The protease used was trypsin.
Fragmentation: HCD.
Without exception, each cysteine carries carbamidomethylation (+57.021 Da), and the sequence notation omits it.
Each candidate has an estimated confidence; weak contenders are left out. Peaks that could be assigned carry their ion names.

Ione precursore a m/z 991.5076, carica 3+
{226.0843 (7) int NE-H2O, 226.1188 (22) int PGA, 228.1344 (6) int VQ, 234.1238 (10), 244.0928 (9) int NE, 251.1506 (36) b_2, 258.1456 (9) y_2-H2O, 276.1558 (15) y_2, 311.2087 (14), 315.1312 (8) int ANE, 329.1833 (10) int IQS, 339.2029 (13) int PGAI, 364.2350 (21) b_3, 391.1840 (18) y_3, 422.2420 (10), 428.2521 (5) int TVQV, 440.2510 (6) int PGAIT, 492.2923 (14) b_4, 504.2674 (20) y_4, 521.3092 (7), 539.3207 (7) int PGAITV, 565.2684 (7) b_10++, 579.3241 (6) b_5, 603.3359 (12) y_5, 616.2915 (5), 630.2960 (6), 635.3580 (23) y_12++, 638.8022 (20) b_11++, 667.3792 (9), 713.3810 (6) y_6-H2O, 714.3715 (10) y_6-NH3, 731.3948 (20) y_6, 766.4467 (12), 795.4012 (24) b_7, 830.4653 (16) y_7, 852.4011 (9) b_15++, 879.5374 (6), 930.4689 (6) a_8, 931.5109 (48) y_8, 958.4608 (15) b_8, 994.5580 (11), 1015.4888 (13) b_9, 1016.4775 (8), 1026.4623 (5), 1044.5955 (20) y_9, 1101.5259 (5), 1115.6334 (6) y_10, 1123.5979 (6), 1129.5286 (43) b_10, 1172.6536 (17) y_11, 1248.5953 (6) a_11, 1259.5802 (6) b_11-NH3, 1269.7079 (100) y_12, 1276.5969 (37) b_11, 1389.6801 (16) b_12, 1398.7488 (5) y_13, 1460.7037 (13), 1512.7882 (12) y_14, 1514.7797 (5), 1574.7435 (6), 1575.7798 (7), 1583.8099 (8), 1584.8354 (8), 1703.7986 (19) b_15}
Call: LHIQSTDYGNFLANEPGAITVQVIDEK [very strong]
Elemental formula: C132H206N34O44 | Calculated monoisotopic mass: 2971.4927 Da | Precursor error: +2.8 ppm | Cleavages seen: 23 of 26 | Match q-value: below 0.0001 | Observed mass: 2971.501 Da | Order not shown by the fragments: L1-H2, T6-D7, E26-K27